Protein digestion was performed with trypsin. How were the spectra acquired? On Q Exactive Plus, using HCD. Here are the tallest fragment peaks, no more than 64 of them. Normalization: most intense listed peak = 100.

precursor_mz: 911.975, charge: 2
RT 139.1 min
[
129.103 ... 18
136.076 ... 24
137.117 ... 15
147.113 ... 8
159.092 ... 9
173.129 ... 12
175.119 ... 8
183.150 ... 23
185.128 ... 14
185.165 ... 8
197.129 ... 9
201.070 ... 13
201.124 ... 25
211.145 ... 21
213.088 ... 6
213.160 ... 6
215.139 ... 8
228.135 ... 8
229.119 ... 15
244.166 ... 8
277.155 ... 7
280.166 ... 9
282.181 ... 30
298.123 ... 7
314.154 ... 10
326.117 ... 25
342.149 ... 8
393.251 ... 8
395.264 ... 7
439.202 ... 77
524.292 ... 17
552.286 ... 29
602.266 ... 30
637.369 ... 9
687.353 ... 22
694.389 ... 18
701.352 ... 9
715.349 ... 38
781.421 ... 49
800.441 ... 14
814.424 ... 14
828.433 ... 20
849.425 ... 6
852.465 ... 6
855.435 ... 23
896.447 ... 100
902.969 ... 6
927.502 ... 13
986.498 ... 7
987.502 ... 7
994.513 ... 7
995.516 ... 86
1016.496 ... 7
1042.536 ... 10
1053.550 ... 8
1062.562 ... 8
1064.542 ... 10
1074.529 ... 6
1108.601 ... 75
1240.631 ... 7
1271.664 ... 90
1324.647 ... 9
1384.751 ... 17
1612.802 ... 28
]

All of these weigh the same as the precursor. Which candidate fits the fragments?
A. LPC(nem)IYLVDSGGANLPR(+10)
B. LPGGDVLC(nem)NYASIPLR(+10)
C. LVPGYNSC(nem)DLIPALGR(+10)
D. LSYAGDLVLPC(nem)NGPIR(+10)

The answer is A, LPC(nem)IYLVDSGGANLPR(+10).

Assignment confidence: 0.99
What each peak is:
185.128	y1
282.181	y2
395.264	y3
637.369	y6
694.389	y7
781.421	y8
896.447	y9
995.516	y10
1108.601	y11
1271.664	y12
1384.751	y13
1612.802	y14
855.435	y15 2+
211.145	b2
439.202	b3
552.286	b4
715.349	b5
828.433	b6
927.502	b7
1042.536	b8
183.150	a2
524.292	a4
687.353	a5
800.441	a6
902.969	p-H2O 2+
185.165	LV-CO internal
213.160	LV internal
228.135	NL internal
277.155	IY internal
298.123	PC(nem)-CO internal
314.154	C(nem)I-CO internal
326.117	PC(nem) internal
342.149	C(nem)I internal
602.266	PC(nem)IY internal
814.424	PC(nem)IYLV internal
136.076	imm Y